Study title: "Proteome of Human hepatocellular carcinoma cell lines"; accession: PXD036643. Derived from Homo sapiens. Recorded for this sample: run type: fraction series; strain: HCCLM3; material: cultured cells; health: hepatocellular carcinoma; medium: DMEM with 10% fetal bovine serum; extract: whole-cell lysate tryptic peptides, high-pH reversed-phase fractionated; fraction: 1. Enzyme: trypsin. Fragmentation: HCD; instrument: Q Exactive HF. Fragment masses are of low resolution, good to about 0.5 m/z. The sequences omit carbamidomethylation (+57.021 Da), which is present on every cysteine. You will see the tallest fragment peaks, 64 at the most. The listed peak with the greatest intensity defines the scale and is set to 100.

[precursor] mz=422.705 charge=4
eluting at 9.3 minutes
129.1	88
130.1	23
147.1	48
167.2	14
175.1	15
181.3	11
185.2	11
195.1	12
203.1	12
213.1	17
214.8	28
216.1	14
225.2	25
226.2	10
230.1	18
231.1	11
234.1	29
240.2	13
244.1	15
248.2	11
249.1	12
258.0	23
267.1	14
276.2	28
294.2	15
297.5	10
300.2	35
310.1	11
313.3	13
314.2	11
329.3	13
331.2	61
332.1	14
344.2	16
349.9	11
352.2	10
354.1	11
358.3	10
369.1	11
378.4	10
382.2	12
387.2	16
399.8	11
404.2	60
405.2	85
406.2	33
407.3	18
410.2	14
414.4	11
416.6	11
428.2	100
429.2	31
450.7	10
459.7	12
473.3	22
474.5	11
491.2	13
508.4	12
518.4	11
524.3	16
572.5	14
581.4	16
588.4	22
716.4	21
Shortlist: {"HSHEKPDSENVPPSK": "confident, 99%"}
Modifications: none
Elemental formula: C71H110N22O26
Calculated mass: 1686.7962 Da
Explained intensity: 36%
Cleavages seen: 11 of 14
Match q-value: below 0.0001
Protein: Pleckstrin homology domain-containing family A member 6 (PLEKHA6, Q9Y2H5)
Residues: 174-188
Order not fixed by the main ion series: H1-S2, H3-E4, D7-S8
What each peak is:
ion	m/z
y1-H2O	129.1
y1	147.1
y2-H2O	216.1
b2	225.2
y2	234.1
b5^2+	310.1
y3	331.2
b3-H2O	344.2
y4-H2O	410.2
y4	428.2
b8^2+	459.7
b4	491.2
b9^2+	524.3
b10^2+	581.4
b6	716.4